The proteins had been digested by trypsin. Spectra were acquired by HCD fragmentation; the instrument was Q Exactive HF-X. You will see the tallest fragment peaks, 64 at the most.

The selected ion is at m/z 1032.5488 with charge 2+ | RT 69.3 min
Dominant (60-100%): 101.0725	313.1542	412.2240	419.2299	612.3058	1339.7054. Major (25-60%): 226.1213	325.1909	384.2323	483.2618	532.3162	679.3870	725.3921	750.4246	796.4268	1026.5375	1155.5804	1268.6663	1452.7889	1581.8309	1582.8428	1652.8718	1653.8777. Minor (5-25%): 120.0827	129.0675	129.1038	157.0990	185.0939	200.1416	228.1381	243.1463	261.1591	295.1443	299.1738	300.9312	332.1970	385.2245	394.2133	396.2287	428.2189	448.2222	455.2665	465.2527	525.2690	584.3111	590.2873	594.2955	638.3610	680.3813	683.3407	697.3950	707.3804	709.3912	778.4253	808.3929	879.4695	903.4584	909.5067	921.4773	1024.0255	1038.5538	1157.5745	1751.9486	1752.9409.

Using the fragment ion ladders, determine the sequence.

The neutral mass calculated from the precursor m/z 1032.5488 and charge 2+ is 2063.083 Da.

y-ion series, C-terminus onward, starting at 19.018 (water plus a proton):
y2 261.1591: +242.1413 = a gap (could be E + L/I, or K + N, in either order)
y3 332.1970: +71.0379 = A
y4 419.2299: +87.0329 = S
y5 532.3162: +113.0863 = L/I
y6 679.3870: +147.0708 = F
y7 750.4246: +71.0376 = A
y8 879.4695: +129.0449 = E
y9 1026.5375: +147.0680 = F
y10 1155.5804: +129.0429 = E
y11 1268.6663: +113.0859 = L/I
y12 1339.7054: +71.0391 = A
y13 1452.7889: +113.0835 = L/I
y14 1581.8309: +129.0420 = E
y15 1652.8718: +71.0409 = A
y16 1751.9486: +99.0768 = V
What is left from the last y ion to MH+: 312.14 = an open gap

b series from the N-terminal end, starting value H+ (1.007):
b2 185.0939: +184.0866 = a gap (could be P + S, in either order)
b3 313.1542: +128.0603 = Q
b4 412.2240: +99.0698 = V
b5 483.2618: +71.0378 = A
b6 612.3058: +129.0440 = E
b7 725.3921: +113.0863 = L/I
b8 796.4268: +71.0347 = A
b9 909.5067: +113.0799 = L/I
b10 1038.5538: +129.0471 = E

The steps fix [gap 184.0866]QVAELALEFEAFLSA[gap 242.1413], where a mass stands for residues that they leave open. L is written for L/I.

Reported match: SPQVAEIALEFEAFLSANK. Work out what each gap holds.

SP accounts for the 184.0866 gap (calc. 184.085).
NK accounts for the 242.1413 gap (calc. 242.138).
Peptide mass: 2063.058 Da (calculated).

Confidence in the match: secure
Fragment annotation: Imm-Q 101.0725; Imm-F 120.0827; y1-H2O 129.1038; a2 157.0990; b2 185.0939; int QV-CO 200.1416; int PQ 226.1213; int QV 228.1381; y2-H2O 243.1463; y2 261.1591; b3-H2O 295.1443; int QVA 299.1738; b3 313.1542; int PQV 325.1909; y3 332.1970; b4-H2O 394.2133; int PQVA 396.2287; b4 412.2240; y4 419.2299; int QVAE 428.2189; a5 455.2665; b5-H2O 465.2527; b5 483.2618; int PQVAE 525.2690; y5 532.3162; a6 584.3111; b6-H2O 594.2955; b6 612.3058; int PQVAEI 638.3610; y6 679.3870; a7 697.3950; b7-H2O 707.3804; b7 725.3921; y7 750.4246; b8-H2O 778.4253; b8 796.4268; y8 879.4695; b9 909.5067; parent-NH3++ 1024.0255; y9 1026.5375; b10 1038.5538; y10 1155.5804; y11 1268.6663; y12 1339.7054; y13 1452.7889; y14 1581.8309; y14 M+1 1582.8428; y15 1652.8718; y15 M+1 1653.8777; y16 1751.9486; y16 M+1 1752.9409